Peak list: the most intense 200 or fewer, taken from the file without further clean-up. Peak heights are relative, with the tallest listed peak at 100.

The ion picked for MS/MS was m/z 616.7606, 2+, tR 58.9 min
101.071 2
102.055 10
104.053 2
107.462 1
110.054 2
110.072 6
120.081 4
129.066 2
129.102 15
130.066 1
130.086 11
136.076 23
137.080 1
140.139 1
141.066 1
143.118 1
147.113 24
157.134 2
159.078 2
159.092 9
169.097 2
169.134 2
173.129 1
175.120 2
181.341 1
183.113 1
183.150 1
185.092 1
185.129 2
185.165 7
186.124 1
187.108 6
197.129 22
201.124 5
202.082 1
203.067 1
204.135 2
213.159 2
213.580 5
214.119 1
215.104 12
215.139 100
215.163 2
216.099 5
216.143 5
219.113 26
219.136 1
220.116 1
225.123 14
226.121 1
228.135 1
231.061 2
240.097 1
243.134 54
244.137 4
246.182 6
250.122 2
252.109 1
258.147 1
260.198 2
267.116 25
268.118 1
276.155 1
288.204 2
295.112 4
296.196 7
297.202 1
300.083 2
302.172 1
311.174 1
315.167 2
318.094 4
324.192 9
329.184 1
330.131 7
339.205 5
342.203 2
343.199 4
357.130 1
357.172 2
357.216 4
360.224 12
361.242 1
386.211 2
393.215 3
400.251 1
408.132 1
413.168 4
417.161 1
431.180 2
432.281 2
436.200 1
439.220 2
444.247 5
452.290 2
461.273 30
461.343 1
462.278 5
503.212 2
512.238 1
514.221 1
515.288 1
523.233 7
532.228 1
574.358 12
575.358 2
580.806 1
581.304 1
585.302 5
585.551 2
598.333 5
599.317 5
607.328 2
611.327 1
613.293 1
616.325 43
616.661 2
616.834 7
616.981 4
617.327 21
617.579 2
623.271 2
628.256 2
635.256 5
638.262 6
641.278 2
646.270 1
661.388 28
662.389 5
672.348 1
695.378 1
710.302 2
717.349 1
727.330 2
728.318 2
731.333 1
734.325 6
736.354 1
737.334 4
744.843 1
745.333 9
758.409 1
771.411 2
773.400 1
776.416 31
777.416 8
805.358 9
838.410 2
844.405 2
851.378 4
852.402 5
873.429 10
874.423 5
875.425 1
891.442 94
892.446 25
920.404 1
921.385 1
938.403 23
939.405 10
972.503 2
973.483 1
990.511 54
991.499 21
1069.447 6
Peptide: YMSNVDSWCK, probability 0.99
Modified residues: none
Chemical formula: C53H77N13O17S2
Calculated monoisotopic mass: 1231.5002 Da
Precursor error: +5.2 ppm
Bond coverage: 9 of 9
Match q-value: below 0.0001
From protein: Triple functional domain protein (Trio, Q0KL02)
Protein positions: 457-466
Organism: Mus musculus
Order not fixed by the main ion series: none
Identified fragments:
  104.053 Imm-M
  129.102 y1-H2O
  130.086 y1-NH3
  136.076 Imm-Y
  137.080 Imm-Y iso1
  147.113 y1
  159.092 Imm-W
  250.122 y2
  267.116 a2
  268.118 a2 iso1
  295.112 b2
  436.200 y3
  523.233 y4
  638.262 y5
  737.334 y6
  851.378 y7
  920.404 y8-H2O
  921.385 y8-NH3
  938.403 y8
  939.405 y8 iso1
  1069.447 y9
Likely co-fragmented peptide: ELVDDSITNVK (2+), giving b2 243.134, y2 246.182, b3 342.203, y3 360.224, y4 461.273, y5 574.358, y6 661.388, y7 776.416, y8 891.442, y9 990.511

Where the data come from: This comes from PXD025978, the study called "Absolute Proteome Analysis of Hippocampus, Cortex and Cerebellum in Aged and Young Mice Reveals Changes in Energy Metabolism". Material from Mus musculus was analysed. Experimental condition: strain: C57BL/10J; extract: SDS lysate, MED FASP LysC and trypsin digest. Digest: trypsin. How were the spectra acquired? On Q Exactive HF, using HCD.